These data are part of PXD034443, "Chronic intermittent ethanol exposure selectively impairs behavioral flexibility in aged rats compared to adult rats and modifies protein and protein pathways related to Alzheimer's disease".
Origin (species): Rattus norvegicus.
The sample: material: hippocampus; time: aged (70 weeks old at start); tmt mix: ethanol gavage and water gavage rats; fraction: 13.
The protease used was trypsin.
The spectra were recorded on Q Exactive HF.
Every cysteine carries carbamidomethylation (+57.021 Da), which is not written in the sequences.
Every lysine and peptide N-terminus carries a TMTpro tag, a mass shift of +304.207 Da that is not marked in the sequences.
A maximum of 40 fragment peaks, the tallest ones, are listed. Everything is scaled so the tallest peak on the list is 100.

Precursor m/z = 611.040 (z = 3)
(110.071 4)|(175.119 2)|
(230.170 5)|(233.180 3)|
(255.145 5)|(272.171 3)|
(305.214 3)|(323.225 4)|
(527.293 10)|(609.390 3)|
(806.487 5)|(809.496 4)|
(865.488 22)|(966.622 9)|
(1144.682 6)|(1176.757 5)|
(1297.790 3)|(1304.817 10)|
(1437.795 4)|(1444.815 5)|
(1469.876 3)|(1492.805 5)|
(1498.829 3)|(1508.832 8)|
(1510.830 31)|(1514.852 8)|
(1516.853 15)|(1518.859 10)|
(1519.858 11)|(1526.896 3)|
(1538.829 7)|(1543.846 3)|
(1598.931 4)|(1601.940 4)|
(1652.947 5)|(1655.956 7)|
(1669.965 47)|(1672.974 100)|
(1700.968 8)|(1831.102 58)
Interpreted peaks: 175.12 y1, 272.17 y2, 527.29 y5, 865.49 y8, 1297.79 y9, 1469.88 y11, 966.62 b4, 1176.76 b6, 1304.82 b7, 255.15 y2-NH3, 1831.10 p, 305.21 cleaved tag
Interpretation: GTAKPLQPSAPR [almost certain]
Modified residues: only the fixed ones | Calculated monoisotopic mass: 1830.0973 Da | Intensity explained: 29% | Backbone bonds with an ion: 7 of 11 | Species: Rattus norvegicus | Order taken from the database: T2-A3, P5-L6, P8-A10